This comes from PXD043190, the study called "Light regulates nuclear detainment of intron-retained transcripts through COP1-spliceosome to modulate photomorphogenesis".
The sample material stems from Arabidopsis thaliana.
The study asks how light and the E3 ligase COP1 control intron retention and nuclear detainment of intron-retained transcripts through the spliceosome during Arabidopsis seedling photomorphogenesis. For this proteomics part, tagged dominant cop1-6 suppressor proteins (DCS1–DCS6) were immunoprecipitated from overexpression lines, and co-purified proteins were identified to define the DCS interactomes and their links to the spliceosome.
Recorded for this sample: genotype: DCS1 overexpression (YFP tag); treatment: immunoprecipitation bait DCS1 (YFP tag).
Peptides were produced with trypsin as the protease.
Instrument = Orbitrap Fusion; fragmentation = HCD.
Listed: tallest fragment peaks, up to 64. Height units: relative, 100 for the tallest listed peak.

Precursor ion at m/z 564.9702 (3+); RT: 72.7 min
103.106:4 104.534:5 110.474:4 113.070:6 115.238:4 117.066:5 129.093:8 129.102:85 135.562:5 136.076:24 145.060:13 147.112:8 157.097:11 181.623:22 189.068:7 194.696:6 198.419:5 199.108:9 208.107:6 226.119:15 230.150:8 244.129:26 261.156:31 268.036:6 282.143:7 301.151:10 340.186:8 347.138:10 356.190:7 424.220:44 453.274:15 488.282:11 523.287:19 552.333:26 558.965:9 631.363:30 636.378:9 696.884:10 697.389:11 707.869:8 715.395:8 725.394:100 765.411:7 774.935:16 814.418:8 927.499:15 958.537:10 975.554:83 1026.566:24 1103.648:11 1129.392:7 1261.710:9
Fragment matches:
mz,ion
147.112,y1
261.156,y2
424.220,y3
523.287,y4
636.378,y5
765.411,y6
975.554,y8
488.282,y8²⁺
1103.648,y9
552.333,y9²⁺
1261.710,y11
631.363,y11²⁺
696.884,y12²⁺
725.394,y13²⁺
774.935,y14²⁺
145.060,b2
244.129,b3
301.151,b4
129.102,y1-H2O
958.537,y8-NH3
226.119,b3-H2O
707.869,b14-H2O²⁺
117.066,a2
558.965,parent-H2O³⁺
157.097,GV internal
189.068,GM internal
230.150,TK internal
340.186,PLE internal
347.138,GMGT internal
453.274,PLEL internal
136.076,imm. Y
697.389,y12²⁺ iso1
Likeliest peptide: SGVGMGTKPLELVYNK
Match confidence: 99%
Formula: C75H125N19O23S; Error: -1.7 ppm; Explained intensity: 81%; Bonds covered: 12 of 15; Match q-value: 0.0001